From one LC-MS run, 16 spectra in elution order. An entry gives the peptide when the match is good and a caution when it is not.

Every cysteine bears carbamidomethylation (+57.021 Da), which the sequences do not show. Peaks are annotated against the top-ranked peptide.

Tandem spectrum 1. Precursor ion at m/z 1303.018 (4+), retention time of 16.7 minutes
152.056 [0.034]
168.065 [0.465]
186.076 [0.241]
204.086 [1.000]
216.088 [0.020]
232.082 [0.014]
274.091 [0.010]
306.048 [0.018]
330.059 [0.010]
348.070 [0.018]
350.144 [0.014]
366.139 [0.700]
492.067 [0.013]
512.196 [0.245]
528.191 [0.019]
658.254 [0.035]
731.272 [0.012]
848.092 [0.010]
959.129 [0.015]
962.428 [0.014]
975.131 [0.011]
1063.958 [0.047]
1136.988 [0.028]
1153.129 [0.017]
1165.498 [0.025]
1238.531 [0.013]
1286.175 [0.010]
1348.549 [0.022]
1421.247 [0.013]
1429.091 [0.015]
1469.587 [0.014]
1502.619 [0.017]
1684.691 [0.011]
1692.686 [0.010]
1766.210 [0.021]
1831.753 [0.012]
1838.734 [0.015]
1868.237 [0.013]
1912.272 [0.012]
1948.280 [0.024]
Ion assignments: none
Candidate: unassigned

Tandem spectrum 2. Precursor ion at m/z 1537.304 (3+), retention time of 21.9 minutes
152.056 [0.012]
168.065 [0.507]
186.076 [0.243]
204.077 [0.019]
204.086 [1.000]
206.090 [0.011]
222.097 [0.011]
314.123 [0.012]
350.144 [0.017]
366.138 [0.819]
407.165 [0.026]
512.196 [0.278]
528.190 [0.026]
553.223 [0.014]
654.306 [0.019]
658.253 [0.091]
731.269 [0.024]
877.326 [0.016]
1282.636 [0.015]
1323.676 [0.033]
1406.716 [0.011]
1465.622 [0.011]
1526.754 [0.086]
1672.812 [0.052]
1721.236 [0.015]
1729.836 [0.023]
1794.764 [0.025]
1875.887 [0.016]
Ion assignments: none
Candidate: none found

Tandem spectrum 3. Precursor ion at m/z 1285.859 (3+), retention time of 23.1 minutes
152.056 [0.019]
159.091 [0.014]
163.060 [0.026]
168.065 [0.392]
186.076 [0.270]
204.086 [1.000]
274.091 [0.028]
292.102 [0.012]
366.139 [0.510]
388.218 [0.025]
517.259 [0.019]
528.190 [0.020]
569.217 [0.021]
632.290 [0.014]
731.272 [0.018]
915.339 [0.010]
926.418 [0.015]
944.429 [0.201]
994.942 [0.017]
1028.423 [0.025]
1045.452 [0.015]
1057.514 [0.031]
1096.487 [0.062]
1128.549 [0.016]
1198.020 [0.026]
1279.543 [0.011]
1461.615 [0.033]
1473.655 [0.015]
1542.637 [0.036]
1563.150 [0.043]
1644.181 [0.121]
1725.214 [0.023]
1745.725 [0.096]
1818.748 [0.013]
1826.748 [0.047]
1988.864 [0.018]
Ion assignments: 159.09 [immonium W]; 168.07 [ox HexNAc-2H2O]; 186.08 [ox HexNAc-H2O]; 204.09 [ox HexNAc]; 366.14 [ox HexHexNAc]; 388.22 [y4]; 517.26 [y5]; 528.19 [ox Hex2HexNAc]; 632.29 [y6]; 915.34 [b8-NH3]; 926.42 [y9-H2O]; 944.43 [y9]; 994.94 [Y0²⁺]; 1028.42 [b9-NH3]; 1045.45 [b9]; 1057.51 [y10]; 1096.49 [Y1²⁺]; 1128.55 [y11]; 1198.02 [Y2²⁺]; 1473.66 [y14]; 1988.86 [Y0]
Candidate: WNNTGCQALPSQDEGPSK with an N-glycan of about 1867 Da, composition not settled, 90%

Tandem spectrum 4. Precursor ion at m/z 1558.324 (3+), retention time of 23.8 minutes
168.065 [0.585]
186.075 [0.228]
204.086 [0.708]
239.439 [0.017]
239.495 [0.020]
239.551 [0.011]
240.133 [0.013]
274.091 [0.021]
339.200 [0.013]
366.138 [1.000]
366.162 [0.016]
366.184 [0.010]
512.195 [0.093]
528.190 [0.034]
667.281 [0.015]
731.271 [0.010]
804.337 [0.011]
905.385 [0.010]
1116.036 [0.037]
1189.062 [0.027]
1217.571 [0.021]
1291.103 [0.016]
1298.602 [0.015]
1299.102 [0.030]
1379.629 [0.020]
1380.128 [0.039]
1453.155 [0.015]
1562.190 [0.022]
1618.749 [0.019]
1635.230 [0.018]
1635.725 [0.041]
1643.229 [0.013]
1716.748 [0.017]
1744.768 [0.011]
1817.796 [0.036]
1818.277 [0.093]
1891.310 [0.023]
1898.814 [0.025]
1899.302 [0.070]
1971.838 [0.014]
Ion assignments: none
Candidate: unidentified

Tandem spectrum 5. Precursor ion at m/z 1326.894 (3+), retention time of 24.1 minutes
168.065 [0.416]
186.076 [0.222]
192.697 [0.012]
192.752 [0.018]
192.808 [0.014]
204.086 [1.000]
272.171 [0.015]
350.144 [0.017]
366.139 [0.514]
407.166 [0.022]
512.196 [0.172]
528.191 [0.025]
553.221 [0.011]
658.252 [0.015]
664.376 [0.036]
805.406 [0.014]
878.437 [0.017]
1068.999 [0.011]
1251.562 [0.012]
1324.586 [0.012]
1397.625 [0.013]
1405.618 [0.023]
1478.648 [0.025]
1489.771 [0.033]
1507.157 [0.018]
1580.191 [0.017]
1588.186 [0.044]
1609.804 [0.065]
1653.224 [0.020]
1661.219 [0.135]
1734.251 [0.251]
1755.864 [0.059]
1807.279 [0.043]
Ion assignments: none
Candidate: unknown

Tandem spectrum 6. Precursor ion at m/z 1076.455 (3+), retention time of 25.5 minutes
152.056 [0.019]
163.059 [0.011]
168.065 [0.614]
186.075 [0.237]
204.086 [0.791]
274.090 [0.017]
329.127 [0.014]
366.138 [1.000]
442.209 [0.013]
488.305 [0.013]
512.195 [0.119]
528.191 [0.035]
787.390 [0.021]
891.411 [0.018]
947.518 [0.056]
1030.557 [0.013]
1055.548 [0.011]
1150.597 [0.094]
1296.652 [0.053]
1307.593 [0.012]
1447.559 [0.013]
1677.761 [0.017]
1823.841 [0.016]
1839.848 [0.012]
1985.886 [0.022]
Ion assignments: none
Candidate: not identified

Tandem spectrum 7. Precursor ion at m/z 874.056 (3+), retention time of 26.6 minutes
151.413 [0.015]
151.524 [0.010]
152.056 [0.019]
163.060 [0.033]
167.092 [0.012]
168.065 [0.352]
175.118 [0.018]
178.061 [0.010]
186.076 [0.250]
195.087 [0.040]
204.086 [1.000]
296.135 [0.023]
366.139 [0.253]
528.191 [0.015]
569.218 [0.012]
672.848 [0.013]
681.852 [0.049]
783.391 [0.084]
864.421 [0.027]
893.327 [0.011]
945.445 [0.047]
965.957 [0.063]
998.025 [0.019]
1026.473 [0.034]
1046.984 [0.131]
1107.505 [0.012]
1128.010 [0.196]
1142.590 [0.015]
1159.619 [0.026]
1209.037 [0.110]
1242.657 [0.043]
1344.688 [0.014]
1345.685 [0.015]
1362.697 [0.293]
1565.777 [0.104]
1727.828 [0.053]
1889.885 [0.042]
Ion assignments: 167.09 [a2]; 168.07 [ox HexNAc-2H2O]; 175.12 [y1]; 186.08 [ox HexNAc-H2O]; 195.09 [b2]; 204.09 [ox HexNAc]; 296.14 [b3]; 366.14 [ox HexHexNAc]; 528.19 [ox Hex2HexNAc]; 681.85 [Y1²⁺]; 783.39 [Y2²⁺]; 864.42 [Y3²⁺]; 945.45 [Y4²⁺]; 1026.47 [Y5²⁺]; 1159.62 [Y0]; 1362.70 [Y1]; 1565.78 [Y2]; 1727.83 [Y3]; 1889.89 [Y4]
Candidate: GHTLTLN[+1460.5288]FTR, 90%
Theoretical neutral mass: 2619.1433 Da
Bond coverage: 3 of 9

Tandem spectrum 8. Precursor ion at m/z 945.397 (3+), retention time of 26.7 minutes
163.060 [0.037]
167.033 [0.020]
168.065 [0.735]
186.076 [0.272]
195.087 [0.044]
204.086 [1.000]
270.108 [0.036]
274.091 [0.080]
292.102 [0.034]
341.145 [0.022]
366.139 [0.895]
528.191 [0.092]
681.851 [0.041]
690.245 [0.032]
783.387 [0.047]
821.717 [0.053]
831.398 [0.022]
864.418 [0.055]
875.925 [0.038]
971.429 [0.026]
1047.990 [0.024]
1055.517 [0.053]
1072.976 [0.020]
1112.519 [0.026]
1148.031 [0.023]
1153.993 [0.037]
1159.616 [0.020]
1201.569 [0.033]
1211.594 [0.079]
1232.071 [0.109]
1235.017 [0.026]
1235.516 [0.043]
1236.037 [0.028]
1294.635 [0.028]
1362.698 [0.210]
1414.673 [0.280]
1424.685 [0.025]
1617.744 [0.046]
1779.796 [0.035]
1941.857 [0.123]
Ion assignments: none
Candidate: not identified

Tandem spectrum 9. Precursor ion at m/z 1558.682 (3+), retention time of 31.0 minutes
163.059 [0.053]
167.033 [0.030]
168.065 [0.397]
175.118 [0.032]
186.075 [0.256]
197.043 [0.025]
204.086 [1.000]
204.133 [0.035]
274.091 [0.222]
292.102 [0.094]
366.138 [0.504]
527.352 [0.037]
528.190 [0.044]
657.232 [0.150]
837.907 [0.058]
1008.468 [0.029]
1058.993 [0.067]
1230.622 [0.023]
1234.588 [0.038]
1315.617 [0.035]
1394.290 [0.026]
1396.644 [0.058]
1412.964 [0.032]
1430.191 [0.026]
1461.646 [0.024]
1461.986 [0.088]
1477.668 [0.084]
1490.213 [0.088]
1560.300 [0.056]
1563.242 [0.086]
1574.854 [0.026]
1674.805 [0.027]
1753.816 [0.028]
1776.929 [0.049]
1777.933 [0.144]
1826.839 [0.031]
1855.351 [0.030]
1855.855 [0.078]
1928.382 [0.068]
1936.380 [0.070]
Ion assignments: 168.07 [ox HexNAc-2H2O]; 175.12 [y1]; 186.08 [ox HexNAc-H2O]; 204.09 [ox HexNAc]; 274.09 [ox NeuAc-H2O]; 292.10 [ox NeuAc]; 366.14 [ox HexHexNAc]; 528.19 [ox Hex2HexNAc]; 657.23 [ox HexHexNAcNeuAc]; 837.91 [y14²⁺]; 1008.47 [y17²⁺]; 1058.99 [y18²⁺]; 1490.21 [Y1²⁺]; 1563.24 [Y1+Fuc²⁺]; 1674.81 [y14]; 1753.82 [Y4²⁺]
Candidate: FVNVTVTPEDQCRPNNVCTGVLTR + an N-glycan of composition HexNAc4Hex4Fuc1NeuAc1 (+1897.682 Da) (site open), 90%

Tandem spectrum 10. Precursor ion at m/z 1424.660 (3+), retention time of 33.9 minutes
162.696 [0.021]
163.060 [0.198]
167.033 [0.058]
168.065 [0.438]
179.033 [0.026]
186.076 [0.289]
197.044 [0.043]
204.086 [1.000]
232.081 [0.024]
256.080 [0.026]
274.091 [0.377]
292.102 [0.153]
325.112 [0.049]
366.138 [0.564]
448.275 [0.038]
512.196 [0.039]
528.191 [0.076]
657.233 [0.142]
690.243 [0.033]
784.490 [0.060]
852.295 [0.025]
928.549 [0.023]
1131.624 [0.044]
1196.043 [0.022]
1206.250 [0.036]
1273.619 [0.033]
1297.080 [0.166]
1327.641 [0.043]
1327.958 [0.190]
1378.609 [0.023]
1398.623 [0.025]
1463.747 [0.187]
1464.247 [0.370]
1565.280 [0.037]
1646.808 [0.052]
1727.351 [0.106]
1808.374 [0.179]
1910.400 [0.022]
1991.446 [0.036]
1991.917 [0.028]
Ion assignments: none
Candidate: no peptide assigned

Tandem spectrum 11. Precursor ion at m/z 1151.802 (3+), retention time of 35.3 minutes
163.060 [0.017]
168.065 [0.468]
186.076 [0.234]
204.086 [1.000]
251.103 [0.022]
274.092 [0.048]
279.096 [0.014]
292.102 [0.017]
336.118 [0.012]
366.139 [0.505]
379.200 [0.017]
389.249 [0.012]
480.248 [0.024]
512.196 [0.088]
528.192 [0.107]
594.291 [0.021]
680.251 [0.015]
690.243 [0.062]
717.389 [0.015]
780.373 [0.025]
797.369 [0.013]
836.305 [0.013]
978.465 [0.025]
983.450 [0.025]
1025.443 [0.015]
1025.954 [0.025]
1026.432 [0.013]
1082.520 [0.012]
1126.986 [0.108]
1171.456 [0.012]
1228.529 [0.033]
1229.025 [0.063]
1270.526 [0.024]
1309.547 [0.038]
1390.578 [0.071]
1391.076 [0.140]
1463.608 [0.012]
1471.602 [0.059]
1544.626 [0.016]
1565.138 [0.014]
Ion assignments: 168.07 [ox HexNAc-2H2O]; 186.08 [ox HexNAc-H2O]; 204.09 [ox HexNAc]; 251.10 [a2]; 279.10 [b2]; 336.12 [b3]; 366.14 [ox HexHexNAc]; 379.20 [y3]; 480.25 [y4]; 512.20 [ox HexHexNAcFuc]; 528.19 [ox Hex2HexNAc]; 594.29 [y5]; 680.25 [b6]; 780.37 [y6]; 1025.44 [Y0²⁺]; 1126.99 [Y1²⁺]; 1171.46 [b10]; 1228.53 [Y2²⁺]; 1229.03 [Y2²⁺+i]; 1270.53 [b11]; 1309.55 [Y3²⁺]; 1390.58 [Y4²⁺]; 1391.08 [Y4²⁺+i]; 1471.60 [Y5²⁺]
Candidate: DYGSQEDFTQVWNTTMK, glycosylated (about 1404 Da of glycan, composition uncertain), 90%

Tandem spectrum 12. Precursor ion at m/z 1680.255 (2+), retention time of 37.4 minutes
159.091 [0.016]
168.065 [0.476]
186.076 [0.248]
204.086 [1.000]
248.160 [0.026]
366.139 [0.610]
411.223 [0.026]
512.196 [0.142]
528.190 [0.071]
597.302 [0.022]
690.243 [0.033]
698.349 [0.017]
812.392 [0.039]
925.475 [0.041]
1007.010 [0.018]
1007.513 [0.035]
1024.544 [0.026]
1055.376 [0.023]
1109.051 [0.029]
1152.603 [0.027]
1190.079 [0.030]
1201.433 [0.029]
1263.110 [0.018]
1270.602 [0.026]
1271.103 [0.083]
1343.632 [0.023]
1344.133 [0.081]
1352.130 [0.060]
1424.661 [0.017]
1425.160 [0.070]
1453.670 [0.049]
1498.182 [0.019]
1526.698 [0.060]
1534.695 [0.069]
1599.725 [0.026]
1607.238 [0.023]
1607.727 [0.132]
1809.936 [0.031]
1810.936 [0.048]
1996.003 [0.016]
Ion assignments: 159.09 [immonium W]; 168.07 [ox HexNAc-2H2O]; 186.08 [ox HexNAc-H2O]; 204.09 [ox HexNAc]; 248.16 [y2]; 366.14 [ox HexHexNAc]; 411.22 [y3]; 512.20 [ox HexHexNAcFuc]; 528.19 [ox Hex2HexNAc]; 597.30 [y4]; 698.35 [y5]; 812.39 [y6]; 925.48 [y7]; 1007.01 [Y1²⁺]; 1007.51 [y8-NH3]; 1024.54 [y8]; 1152.60 [y9]; 1270.60 [Y4²⁺]; 1809.94 [Y0]; 1810.94 [Y0+i]
Candidate: LNDTTLQVLNTWYTK, glycosylated (about 1550 Da of glycan, composition uncertain), 90%

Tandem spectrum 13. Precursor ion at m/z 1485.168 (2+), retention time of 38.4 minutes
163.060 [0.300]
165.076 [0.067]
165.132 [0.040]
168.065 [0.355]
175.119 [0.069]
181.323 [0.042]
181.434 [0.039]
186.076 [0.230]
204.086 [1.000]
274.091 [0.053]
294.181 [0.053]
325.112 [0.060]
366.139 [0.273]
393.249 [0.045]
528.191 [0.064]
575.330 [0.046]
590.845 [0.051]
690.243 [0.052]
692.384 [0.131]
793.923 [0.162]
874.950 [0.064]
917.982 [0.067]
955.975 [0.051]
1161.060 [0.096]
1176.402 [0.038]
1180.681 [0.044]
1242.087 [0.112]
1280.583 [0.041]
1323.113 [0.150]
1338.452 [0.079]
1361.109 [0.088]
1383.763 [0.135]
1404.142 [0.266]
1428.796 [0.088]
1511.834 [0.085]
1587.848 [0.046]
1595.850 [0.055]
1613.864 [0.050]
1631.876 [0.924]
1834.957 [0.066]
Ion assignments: 168.07 [ox HexNAc-2H2O]; 175.12 [y1]; 186.08 [ox HexNAc-H2O]; 204.09 [ox HexNAc]; 294.18 [int. PPV]; 366.14 [ox HexHexNAc]; 393.25 [int. PPVV]; 528.19 [ox Hex2HexNAc]; 575.33 [y4]; 590.85 [y10²⁺]; 917.98 [Y2²⁺]; 1161.06 [Y5²⁺]; 1180.68 [y10]; 1428.80 [Y0]; 1631.88 [Y1]; 1834.96 [Y2]
Candidate: FTPPVVNVTWLR, glycosylated (about 1541 Da of glycan, composition uncertain), 90%

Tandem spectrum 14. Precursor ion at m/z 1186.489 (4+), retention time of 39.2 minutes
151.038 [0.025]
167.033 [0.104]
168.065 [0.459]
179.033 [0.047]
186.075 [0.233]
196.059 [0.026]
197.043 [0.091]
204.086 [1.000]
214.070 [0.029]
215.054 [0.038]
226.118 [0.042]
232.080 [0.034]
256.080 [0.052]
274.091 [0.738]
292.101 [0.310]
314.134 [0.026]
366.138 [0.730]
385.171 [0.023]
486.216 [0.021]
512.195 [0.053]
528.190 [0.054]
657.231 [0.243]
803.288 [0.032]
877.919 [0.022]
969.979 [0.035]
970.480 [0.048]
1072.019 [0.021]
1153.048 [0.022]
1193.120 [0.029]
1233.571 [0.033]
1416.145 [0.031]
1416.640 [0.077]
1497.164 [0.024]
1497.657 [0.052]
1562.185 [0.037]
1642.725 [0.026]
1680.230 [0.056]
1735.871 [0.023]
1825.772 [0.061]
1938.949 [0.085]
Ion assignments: none
Candidate: no peptide assigned

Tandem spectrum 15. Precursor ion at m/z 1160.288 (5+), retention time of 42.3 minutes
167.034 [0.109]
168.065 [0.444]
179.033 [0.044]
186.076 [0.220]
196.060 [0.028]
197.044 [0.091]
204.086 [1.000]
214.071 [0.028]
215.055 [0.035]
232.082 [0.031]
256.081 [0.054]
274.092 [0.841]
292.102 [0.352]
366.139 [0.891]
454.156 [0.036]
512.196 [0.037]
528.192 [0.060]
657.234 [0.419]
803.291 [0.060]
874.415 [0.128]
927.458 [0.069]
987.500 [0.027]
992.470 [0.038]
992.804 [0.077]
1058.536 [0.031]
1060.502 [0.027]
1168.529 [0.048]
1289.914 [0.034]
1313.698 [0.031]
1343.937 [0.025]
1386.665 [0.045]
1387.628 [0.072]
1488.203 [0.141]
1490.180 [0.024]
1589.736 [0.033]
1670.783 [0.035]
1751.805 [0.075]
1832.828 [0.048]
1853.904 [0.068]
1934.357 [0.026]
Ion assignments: none
Candidate: no confident match

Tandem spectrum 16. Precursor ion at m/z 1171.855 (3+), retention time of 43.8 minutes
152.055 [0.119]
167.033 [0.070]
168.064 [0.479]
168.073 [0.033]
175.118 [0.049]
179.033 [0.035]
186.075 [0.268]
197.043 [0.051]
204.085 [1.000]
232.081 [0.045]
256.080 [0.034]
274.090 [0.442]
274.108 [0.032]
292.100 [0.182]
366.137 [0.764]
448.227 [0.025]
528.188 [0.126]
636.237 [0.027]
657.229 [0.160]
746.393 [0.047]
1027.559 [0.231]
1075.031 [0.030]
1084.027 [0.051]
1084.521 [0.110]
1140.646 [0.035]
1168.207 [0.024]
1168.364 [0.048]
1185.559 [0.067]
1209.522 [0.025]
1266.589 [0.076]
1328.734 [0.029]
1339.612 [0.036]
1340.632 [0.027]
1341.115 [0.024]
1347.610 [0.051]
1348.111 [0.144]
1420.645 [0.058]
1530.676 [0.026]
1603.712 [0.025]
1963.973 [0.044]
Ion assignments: 168.06 [ox HexNAc-2H2O]; 175.12 [y1]; 186.08 [ox HexNAc-H2O]; 204.09 [ox HexNAc]; 366.14 [ox HexHexNAc]; 448.23 [y3]; 528.19 [ox Hex2HexNAc]; 636.24 [b5]; 746.39 [y6]; 1027.56 [y9]; 1084.03 [Y1²⁺]; 1084.52 [Y1²⁺+i]; 1140.65 [y10]; 1185.56 [Y2²⁺]; 1266.59 [Y3²⁺]; 1328.73 [y12]; 1347.61 [Y4²⁺]; 1348.11 [Y4²⁺+i]; 1963.97 [Y0]
Candidate: DFVNCSTLPALNLASWR carrying about 1550 Da of N-glycan of unsettled composition, 90%

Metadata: The enzyme used for digestion was trypsin. The fragments were produced by HCD.